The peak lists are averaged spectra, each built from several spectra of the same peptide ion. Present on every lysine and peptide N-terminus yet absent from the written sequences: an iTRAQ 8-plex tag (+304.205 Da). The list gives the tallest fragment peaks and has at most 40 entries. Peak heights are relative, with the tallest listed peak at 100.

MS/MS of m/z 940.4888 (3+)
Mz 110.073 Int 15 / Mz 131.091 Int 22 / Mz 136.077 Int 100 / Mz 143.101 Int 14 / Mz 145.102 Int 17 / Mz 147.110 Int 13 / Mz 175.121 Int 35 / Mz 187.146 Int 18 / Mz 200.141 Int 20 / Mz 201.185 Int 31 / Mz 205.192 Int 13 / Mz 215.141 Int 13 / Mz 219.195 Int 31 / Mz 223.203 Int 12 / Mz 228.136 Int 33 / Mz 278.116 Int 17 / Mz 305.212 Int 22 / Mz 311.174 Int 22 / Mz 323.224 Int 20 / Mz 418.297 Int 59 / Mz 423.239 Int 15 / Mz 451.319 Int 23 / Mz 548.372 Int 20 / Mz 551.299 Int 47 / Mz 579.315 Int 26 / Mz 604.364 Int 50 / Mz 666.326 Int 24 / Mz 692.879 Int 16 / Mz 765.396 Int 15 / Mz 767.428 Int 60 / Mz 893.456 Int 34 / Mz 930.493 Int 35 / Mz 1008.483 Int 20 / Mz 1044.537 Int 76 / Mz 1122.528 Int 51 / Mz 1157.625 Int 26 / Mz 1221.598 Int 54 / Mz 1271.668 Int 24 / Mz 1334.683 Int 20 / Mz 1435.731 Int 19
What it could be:
#1 IGEYYNLNLTIVNDQVDQTFR [99%]
Modified residues: only the fixed ones
Calculated monoisotopic mass: 2818.4444 Da
Share of listed intensity explained: 75%
Bonds covered: 18 of 20
Residues the ladder does not order: G2-E3, T19-F20
Identified fragments:
imm Y: 136.077
b6: 1044.537
b4: 767.428
b1: 418.297
y10: 1221.598
y9: 1122.528
b3: 604.364
y4: 551.299
b5: 930.493
y1: 175.121
y7: 893.456
internal-NL: 228.136
b7: 1157.625
b8: 1271.668
y5: 666.326
intact tag: 305.212
y8: 1008.483
y11: 1334.683
internal-NL-CO: 200.141
y12: 1435.731
internal-LT-CO: 187.146
internal-YN: 278.116
y3: 423.239
y6: 765.396
internal-LT: 215.141

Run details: Organism(s): Escherichia coli. Fragmentation mode: HCD.